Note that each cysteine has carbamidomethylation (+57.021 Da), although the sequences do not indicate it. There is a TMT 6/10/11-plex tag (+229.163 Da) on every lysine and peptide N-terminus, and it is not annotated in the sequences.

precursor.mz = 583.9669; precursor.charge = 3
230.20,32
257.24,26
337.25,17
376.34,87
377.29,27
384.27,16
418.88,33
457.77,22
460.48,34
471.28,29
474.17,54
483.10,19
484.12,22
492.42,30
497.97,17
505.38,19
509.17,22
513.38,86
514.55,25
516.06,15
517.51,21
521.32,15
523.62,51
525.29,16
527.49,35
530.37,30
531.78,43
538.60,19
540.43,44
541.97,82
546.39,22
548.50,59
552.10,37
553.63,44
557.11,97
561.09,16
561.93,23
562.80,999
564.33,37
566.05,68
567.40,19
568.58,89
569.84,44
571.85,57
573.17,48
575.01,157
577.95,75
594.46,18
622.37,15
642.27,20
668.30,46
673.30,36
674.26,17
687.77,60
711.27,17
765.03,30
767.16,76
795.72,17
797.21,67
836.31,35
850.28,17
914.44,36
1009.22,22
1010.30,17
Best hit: GYAFVM(+15.99)YCHK (confident, 99%)
Molecular formula: C75[13C]8H122N16[15N]2O19S2; Intensity explained: 17%; Cleavages seen: 6 of 9; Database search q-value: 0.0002; Residues whose order the peaks leave open: G1-F4
Interpreted peaks:
230.20,32 (?)
257.24,26 (?)
337.25,17 (?)
376.34,87 (y1)
377.29,27 (y1 13C)
384.27,16 (?)
418.88,33 (?)
457.77,22 (b6 2+)
460.48,34 (?)
471.28,29 (?)
474.17,54 (?)
483.10,19 (?)
484.12,22 (?)
492.42,30 (y5 2+)
497.97,17 (?)
505.38,19 (?)
509.17,22 (?)
513.38,86 (y2)
514.55,25 (y2 13C)
516.06,15 (?)
517.51,21 (?)
521.32,15 (?)
523.62,51 (?)
525.29,16 (?)
527.49,35 (?)
530.37,30 (?)
531.78,43 (?)
538.60,19 (?)
540.43,44 (?)
541.97,82 (y6 2+)
546.39,22 (?)
548.50,59 (?)
552.10,37 (?)
553.63,44 (?)
557.11,97 (?)
561.09,16 (?)
561.93,23 (?)
562.80,999 (?)
564.33,37 (?)
566.05,68 (?)
567.40,19 (?)
568.58,89 (?)
569.84,44 (?)
571.85,57 (?)
573.17,48 (?)
575.01,157 (?)
577.95,75 (?)
594.46,18 (?)
622.37,15 (?)
642.27,20 (?)
668.30,46 (b4)
673.30,36 (y3)
674.26,17 (y3 13C)
687.77,60 (b9 2+)
711.27,17 (?)
765.03,30 (?)
767.16,76 (?)
795.72,17 (?)
797.21,67 (?)
836.31,35 (y4)
850.28,17 (?)
914.44,36 (b6)
1009.22,22 (?)
1010.30,17 (?)

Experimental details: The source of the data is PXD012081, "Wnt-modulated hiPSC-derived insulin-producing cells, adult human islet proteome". Species of origin: Homo sapiens. Sample details: run type: fraction series; material: hiPSC-derived pancreatic endocrine cells and adult pancreatic islets (mixed in TMT pool); extract: basic pH reversed-phase peptide fraction. Protein cleavage by trypsin. The mass spectrometer used was Orbitrap Fusion, with CID as the fragmentation method. MS2 resolution: low (0.5 m/z tolerance).